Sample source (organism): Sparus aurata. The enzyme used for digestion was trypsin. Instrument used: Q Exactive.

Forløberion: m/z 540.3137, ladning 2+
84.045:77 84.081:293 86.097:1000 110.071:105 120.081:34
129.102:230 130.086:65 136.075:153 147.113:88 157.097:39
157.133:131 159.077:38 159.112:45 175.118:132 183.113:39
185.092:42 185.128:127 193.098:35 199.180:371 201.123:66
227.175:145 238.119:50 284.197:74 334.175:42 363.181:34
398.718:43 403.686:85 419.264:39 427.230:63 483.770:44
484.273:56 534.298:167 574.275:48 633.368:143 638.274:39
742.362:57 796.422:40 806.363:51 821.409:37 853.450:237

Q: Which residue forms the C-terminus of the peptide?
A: R (arginine).

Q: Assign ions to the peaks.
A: 175.118 = y1+ +R, 534.298 = y5+, 796.422 = y7+ +YV, 398.718 = y7++, 853.450 = y8+ +G, 427.230 = y8++, 483.770 = y9++ +L, 227.175 = b2+ +IL, 284.197 = b3+ +G, 199.180 = a2+, 334.175 = int. LGY, 84.081 = imm. K-NH3, 86.097 = imm. L/I, 136.075 = imm. Y

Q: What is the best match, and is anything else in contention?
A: ILGYVSSGKR - 0.99

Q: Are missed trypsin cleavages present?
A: Missed cleavages: 1; C-terminal to K9.

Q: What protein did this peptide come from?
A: aldehyde dehydrogenase (NAD(+)) (ALDH2, A0A671XID6), residues 374 to 383.

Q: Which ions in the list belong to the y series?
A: y1, y5, y7, y8 and y9.